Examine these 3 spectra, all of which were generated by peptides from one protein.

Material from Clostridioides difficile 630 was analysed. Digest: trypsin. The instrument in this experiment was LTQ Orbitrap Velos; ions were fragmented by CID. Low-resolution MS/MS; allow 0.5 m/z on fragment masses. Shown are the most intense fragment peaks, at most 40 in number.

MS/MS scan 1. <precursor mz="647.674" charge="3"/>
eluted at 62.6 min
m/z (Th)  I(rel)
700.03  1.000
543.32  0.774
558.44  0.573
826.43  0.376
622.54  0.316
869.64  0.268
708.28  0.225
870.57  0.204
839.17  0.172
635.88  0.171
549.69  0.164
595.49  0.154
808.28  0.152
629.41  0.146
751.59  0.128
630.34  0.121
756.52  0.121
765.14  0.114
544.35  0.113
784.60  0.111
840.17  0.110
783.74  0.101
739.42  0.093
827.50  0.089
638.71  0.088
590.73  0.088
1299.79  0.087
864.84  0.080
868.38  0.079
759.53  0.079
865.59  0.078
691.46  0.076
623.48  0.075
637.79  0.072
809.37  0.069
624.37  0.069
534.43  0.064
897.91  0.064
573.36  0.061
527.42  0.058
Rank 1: VINLSIGEPDFNVPNNAK
Estimated confidence: 0.99
Explained peaks:
b5: 527.42
y5: 543.32
y5 isotope: 544.35
y10++: 558.44
y11++ or b6-H2O: 622.54
b13++: 700.03
y13++: 708.28
y7-NH3 or b14-H2O++: 739.42
y14++: 751.59
y7: 756.52
y15++: 808.28
b8: 826.43
b8 isotope: 827.50
y16++: 864.84
b17++: 897.91
b12: 1299.79

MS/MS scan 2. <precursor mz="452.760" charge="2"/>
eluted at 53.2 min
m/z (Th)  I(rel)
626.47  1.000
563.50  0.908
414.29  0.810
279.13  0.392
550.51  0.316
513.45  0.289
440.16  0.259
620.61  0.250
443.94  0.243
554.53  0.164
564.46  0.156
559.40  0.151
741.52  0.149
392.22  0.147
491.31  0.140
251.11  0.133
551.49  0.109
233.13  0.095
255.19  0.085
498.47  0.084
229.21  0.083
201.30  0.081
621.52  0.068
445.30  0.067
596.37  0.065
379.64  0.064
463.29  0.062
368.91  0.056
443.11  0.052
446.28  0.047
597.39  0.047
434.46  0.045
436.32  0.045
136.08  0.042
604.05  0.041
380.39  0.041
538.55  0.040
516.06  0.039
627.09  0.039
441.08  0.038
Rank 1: YDLVPGLK
Estimated confidence: 0.98
Explained peaks:
a2: 251.11
b2: 279.13
b3: 392.22
y4: 414.29
parent-H2O++: 443.94
a4: 463.29
b4: 491.31
y5: 513.45
y6: 626.47
y7: 741.52

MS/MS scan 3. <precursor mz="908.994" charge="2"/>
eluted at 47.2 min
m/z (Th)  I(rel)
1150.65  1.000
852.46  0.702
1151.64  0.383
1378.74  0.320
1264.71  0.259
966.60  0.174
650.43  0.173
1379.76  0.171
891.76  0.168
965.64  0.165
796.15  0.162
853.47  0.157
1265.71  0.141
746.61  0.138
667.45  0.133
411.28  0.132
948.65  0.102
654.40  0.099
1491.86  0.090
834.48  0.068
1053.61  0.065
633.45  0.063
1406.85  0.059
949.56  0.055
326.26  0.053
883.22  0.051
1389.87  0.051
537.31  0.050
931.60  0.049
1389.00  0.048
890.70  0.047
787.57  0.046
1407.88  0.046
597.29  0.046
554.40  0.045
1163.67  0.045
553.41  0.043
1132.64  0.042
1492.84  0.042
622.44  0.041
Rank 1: ILVINNPSNPTGSVYTK
Estimated confidence: 0.99
Explained peaks:
b3: 326.26
y3: 411.28
b5: 553.41
y5: 597.29
b6-NH3: 650.43
y6: 654.40
b6: 667.45
b7-H2O or y14++: 746.61
y15++: 796.15
y8: 852.46
y8 isotope: 853.47
b9-NH3: 948.65
b9: 965.64
y9: 966.60
y10: 1053.61
y11-H2O: 1132.64
y11: 1150.65
y11 isotope: 1151.64
b11: 1163.67
y12: 1264.71
y12 isotope: 1265.71
y13: 1378.74
y13 isotope: 1379.76
b14-NH3: 1389.87
b14: 1406.85
b14 isotope: 1407.88
y14: 1491.86
y14 isotope: 1492.84

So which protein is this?
Aminotransferase (aspC, Q18CJ7).

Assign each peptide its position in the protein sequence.
VINLSIGEPDFNVPNNAK (31-48), YDLVPGLK (62-69), ILVINNPSNPTGSVYTK (165-181).

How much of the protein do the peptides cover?
Sequence coverage is 11% (43 of 394 residues).